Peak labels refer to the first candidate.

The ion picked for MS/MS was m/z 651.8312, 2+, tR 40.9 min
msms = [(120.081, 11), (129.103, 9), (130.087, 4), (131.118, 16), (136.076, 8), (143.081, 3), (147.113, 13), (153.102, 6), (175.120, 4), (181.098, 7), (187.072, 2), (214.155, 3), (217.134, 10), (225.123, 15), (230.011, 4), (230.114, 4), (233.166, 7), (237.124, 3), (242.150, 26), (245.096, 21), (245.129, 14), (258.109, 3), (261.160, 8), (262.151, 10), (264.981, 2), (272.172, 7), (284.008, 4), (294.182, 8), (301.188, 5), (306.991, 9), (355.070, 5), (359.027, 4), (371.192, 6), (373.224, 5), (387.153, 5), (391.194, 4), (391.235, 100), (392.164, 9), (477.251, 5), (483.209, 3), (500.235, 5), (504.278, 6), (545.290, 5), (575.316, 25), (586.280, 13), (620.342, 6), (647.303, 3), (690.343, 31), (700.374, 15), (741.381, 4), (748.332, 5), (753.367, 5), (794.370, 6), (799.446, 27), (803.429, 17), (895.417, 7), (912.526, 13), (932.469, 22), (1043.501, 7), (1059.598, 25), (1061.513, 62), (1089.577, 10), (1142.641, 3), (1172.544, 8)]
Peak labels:
mz,ion
175.12,y1 +R
262.15,y2 +S
391.19,y3 +E
504.28,y4 +L
575.32,y5 +A
690.34,y6 +D
803.43,y7 +I
932.47,y8 +E
1061.51,y9 +E
242.15,b2 +LQ
371.19,b3 +E
500.24,b4 +E
1043.50,y9-H2O
1172.54,y10-NH3
586.28,y10-H2O(2+)
225.12,b2-NH3
483.21,b4-NH3
214.16,a2
387.15,int QEE
Call: LQEEIDALESR
Match confidence: 0.99
Calculated mass: 1301.6463 Da
Intensity explained: 38%
Protein match: Prefoldin subunit 4 (PFDN4, Q9NQP4)
Protein positions: 94-104
Species: Homo sapiens
Stretches of unproven order: L1-Q2

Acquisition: In terms of species, the sample is from Homo sapiens. The technique used to fragment the peptides was HCD.